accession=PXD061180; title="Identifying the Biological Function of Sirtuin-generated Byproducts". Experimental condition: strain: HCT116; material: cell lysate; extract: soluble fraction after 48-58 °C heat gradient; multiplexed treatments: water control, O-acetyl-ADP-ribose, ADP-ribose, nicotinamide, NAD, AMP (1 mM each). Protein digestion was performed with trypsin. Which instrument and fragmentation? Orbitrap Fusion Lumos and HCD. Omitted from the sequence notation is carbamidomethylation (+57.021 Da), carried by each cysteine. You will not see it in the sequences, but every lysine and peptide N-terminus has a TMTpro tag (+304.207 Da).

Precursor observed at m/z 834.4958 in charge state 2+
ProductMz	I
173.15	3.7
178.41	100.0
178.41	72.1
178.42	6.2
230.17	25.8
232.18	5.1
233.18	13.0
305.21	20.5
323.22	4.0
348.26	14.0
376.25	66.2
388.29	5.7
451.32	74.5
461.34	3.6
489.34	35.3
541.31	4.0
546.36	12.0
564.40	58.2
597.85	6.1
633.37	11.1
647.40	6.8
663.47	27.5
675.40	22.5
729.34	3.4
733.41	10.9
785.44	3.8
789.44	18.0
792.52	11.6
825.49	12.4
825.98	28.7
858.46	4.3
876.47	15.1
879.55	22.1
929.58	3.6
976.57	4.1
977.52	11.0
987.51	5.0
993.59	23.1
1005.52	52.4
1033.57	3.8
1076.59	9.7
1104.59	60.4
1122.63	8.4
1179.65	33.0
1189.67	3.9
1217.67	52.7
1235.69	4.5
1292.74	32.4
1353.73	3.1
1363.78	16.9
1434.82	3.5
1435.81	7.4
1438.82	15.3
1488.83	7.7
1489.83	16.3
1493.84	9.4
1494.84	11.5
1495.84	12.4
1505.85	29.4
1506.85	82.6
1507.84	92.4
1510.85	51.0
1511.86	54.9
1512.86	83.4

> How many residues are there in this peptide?
Residues: 10.

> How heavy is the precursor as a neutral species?
Computed: 1666.977 Da. Method: (m/z − 1.00728) × 2.

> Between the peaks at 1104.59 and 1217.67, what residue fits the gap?
The interval measures 113.08 and matches leucine or isoleucine (L/I), residue mass 113.08.

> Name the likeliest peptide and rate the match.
{"ALGENSEVLK": "99%"}

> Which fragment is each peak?
451.32: y1
564.40: y2
663.47: y3
792.52: y4
879.55: y5
993.59: y6
1122.63: y7
1179.65: y8
1292.74: y9
376.25: b1
489.34: b2
546.36: b3
675.40: b4
789.44: b5
876.47: b6
1005.52: b7
1104.59: b8
1217.67: b9
976.57: y6-NH3
858.46: b6-H2O
987.51: b7-H2O
348.26: a1
461.34: a2
647.40: a4
977.52: a7
1076.59: a8
825.49: p-H2O²⁺
825.98: p-NH3²⁺
305.21: cleaved tag

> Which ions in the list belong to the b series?
b1, b2, b3, b4, b5, b6, b7, b8 and b9.

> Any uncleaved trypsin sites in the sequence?
No missed cleavages.

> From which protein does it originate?
Aspartate aminotransferase, mitochondrial (GOT2, P00505), residues 113 to 122.